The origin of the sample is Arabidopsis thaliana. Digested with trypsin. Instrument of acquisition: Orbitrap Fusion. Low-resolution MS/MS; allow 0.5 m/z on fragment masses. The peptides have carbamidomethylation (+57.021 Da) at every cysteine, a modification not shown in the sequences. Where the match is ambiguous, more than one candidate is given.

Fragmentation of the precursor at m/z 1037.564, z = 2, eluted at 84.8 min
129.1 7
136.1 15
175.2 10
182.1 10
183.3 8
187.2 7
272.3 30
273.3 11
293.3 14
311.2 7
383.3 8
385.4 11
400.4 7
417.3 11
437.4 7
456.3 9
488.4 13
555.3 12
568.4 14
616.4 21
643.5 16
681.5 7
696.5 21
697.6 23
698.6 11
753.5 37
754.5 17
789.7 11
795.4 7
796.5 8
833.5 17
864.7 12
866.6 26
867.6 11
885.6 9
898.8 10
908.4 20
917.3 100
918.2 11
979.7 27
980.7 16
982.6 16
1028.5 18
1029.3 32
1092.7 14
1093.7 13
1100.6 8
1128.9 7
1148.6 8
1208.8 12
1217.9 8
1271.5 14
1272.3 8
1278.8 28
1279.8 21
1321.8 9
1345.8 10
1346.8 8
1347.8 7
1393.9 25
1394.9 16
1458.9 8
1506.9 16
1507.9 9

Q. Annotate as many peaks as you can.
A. 175.2 y1 +R; 417.3 y3 +NQ; 488.4 y4 +A; 616.4 y5 +Q; 753.5 y6 +H; 866.6 y7 +L; 979.7 y8 +L; 1092.7 y9 +L; 1278.8 y10 +W; 1393.9 y11 +D; 697.6 y11^2; 1506.9 y12 +I; 789.7 y13^2 +A; 917.3 y16^2 +PAS; 129.1 b2 +AG; 568.4 b7; 681.5 b8 +I; 796.5 b9 +D; 982.6 b10 +W; 1208.8 b12 +LL; 1321.8 b13 +L; 1458.9 b14 +H; 400.4 y3-17; 311.2 a4; 1028.5 p-18^2; 754.5 y6 iso1; 867.6 y7 iso1; 980.7 y8 iso1; 1279.8 y10 iso1; 1394.9 y11 iso1; 1507.9 y12 iso1

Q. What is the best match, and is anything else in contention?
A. AGLPASAIDWLLLHQANQR
Confidence: very strong
Alternative assignments: none

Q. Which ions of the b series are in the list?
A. b2, b7, b8, b9, b10, b12, b13 and b14.

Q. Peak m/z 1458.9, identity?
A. The peak at m/z 1458.9 comes from b14, that is, the first 14 residues (AGLPASAIDWLLLH), charge 1+.

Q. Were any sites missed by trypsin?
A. No, none.

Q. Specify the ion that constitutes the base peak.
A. The peak at m/z 917.3 is assigned to y16^2, which represents the last 16 residues (PASAIDWLLLHQANQR), charge 2+.